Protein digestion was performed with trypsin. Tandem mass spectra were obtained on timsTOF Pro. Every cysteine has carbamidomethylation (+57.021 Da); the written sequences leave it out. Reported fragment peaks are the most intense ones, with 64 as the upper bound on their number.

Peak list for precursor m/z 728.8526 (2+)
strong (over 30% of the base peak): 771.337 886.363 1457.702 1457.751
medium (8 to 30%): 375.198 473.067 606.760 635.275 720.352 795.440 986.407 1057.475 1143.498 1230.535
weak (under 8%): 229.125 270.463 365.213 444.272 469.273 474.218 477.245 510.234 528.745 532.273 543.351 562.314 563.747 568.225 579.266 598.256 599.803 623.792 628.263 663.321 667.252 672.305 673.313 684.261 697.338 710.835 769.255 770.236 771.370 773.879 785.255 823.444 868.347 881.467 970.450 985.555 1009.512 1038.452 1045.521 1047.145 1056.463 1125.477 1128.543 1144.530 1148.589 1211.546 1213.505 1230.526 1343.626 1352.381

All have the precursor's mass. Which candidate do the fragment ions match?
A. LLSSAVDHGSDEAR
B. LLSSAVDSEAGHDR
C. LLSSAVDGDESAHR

Answer A: LLSSAVDHGSDEAR. Matched b and y ions by option: 11 for A, 8 for B and 8 for C.

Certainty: 99%
Peak labels:
| m/z | ion |
|---|---|
| 375.198 | y3 |
| 771.337 | y7 |
| 886.363 | y8 |
| 1056.463 | y10 |
| 528.745 | y10++ |
| 1143.498 | y11 |
| 1230.535 | y12 |
| 1343.626 | y13 |
| 672.305 | y13++ |
| 823.444 | b8 |
| 1211.546 | b12 |
| 229.125 | y2-NH3 |
| 868.347 | y8-H2O |
| 1038.452 | y10-H2O |
| 1125.477 | y11-H2O |
| 563.747 | y11-NH3++ |
| 1213.505 | y12-NH3 |
| 606.760 | y12-H2O++ |
| 663.321 | y13-H2O++ |
| 795.440 | a8 |
| 720.352 | precursor-NH3++ |